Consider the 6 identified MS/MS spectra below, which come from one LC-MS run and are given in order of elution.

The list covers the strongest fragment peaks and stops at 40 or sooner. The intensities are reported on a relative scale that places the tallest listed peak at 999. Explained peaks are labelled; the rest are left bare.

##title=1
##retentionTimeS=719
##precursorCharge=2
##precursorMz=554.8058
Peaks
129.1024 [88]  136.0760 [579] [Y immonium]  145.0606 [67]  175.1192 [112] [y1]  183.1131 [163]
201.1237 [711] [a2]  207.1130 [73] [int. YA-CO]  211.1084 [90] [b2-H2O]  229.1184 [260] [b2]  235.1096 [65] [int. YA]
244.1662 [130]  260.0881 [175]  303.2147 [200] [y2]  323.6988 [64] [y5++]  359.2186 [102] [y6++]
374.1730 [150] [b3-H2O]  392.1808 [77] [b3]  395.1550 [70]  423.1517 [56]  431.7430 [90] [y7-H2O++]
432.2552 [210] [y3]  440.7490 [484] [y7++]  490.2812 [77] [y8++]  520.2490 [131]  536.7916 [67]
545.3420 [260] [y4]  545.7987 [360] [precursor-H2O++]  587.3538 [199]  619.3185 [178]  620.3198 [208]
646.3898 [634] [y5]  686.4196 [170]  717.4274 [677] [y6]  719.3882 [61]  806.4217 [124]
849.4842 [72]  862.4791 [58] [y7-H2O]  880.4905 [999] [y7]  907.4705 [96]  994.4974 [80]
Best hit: EVYATIEKR, probability 99%
Monoisotopic mass: 1107.5924 Da
Matched intensity: 75%
Bonds covered: 8 of 8
Residues whose order the peaks leave open: none

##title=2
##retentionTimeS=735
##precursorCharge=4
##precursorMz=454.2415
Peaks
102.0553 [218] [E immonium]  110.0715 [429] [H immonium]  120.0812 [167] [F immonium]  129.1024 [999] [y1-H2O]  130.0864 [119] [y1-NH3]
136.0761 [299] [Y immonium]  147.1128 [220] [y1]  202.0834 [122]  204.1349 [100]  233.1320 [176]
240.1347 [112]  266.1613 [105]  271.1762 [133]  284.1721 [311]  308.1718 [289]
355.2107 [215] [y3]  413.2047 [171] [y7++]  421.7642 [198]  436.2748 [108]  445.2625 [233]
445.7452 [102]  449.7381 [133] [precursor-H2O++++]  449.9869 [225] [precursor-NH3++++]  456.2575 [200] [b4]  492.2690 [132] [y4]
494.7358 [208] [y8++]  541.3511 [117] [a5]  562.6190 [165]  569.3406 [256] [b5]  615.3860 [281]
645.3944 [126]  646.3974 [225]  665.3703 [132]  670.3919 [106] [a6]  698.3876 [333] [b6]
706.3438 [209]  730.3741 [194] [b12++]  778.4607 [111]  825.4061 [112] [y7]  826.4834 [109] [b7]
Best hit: LREGLEKYGFEHHAK, probability 98%
Monoisotopic mass: 1812.9271 Da
Matched intensity: 61%
Bonds covered: 8 of 14
Residues whose order the peaks leave open: L1-G4, G9-E11, H13-A14

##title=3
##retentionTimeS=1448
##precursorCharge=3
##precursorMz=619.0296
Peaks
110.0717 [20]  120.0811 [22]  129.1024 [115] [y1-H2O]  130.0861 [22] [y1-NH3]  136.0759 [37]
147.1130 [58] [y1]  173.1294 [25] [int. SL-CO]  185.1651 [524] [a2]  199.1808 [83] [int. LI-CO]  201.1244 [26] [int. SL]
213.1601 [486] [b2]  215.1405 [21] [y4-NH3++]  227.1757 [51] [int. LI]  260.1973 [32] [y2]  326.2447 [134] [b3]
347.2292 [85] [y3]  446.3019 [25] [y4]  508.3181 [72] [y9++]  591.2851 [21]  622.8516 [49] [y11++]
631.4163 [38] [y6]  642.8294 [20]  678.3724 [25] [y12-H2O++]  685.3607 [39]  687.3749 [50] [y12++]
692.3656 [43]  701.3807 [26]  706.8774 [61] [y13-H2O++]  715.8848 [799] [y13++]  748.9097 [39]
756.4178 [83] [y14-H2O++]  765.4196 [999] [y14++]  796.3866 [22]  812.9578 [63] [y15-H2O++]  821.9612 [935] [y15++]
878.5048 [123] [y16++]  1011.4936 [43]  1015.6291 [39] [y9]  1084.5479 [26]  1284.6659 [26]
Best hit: VLIVGENDIRDGKVSLK, probability 99%
Monoisotopic mass: 1854.0575 Da
Matched intensity: 93%
Bonds covered: 12 of 16
Residues whose order the peaks leave open: N7-D8, I9-D11, G12-K13

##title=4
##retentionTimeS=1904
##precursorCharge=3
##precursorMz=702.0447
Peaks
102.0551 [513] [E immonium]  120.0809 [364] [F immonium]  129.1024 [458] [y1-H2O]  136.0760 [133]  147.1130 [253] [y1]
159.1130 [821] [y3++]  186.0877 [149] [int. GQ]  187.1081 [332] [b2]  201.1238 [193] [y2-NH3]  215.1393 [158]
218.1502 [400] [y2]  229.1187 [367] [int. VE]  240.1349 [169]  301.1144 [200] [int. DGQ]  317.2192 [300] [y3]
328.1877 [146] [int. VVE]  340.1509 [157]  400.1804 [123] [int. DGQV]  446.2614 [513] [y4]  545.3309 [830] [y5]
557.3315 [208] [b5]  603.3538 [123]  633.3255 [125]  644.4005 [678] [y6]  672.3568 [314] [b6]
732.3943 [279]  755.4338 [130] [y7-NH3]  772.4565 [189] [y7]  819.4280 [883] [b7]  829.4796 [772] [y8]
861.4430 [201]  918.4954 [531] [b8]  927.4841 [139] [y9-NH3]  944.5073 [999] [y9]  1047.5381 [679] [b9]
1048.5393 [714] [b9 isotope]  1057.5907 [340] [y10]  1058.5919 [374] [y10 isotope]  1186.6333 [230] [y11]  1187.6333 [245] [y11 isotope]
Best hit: SVEKIDFVELDGQVVEVAK, probability 99%
Monoisotopic mass: 2103.1100 Da
Matched intensity: 91%
Bonds covered: 15 of 18
Residues whose order the peaks leave open: S1-V2, E3-I5

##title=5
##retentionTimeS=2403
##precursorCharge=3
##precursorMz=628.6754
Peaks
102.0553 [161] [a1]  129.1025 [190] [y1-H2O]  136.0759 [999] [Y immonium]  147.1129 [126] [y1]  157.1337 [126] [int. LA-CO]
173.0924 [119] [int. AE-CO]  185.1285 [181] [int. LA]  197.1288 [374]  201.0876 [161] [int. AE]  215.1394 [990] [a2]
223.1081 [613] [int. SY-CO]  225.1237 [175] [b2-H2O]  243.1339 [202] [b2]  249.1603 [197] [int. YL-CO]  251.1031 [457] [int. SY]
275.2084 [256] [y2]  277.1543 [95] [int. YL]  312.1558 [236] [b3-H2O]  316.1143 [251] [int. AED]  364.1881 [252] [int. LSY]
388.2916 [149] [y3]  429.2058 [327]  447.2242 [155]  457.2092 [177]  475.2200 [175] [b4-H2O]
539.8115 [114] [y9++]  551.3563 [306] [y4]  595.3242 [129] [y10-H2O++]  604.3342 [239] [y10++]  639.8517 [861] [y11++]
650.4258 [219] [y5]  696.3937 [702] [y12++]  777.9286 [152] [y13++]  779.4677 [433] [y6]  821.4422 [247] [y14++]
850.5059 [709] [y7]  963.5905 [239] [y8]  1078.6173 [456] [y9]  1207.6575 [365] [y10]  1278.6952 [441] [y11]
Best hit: ELSYLAEDLAEVYIKK, probability 99%
Monoisotopic mass: 1882.9928 Da
Matched intensity: 92%
Bonds covered: 14 of 15
Residues whose order the peaks leave open: E1-L2

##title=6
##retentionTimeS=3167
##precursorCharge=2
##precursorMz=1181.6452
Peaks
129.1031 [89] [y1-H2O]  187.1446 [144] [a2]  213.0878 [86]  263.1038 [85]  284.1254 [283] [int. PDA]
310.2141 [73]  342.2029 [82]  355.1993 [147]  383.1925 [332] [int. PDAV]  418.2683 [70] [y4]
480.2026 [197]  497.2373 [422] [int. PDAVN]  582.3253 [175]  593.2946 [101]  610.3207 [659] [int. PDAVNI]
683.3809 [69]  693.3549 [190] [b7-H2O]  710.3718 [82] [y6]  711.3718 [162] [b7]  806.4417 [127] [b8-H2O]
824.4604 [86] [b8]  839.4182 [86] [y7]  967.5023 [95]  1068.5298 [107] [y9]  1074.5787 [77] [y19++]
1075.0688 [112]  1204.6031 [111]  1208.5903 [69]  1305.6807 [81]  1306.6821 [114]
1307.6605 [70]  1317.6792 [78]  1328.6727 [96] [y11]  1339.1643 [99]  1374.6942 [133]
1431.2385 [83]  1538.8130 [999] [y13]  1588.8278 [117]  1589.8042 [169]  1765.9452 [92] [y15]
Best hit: TIPDAVNIPLFLTQEYETIGK, probability 90%
Monoisotopic mass: 2361.2468 Da
Matched intensity: 64%
Bonds covered: 9 of 20
Residues whose order the peaks leave open: T1-I2, P3-V6, P9-L10, F11-L12, T13-Q14, Y16-E17, T18-K21

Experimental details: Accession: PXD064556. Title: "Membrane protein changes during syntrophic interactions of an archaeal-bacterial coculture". Organisms in this study: Nitratidesulfovibrio vulgaris str. Hildenborough and Methanococcus maripaludis S2. Conditions of this sample: treatment: monoculture; material: whole cells; medium: CCMA medium, anaerobic, 37 °C; time: stationary phase. Proteolysis: trypsin. The mass spectrometer used was Orbitrap Exploris 480, with HCD as the fragmentation method.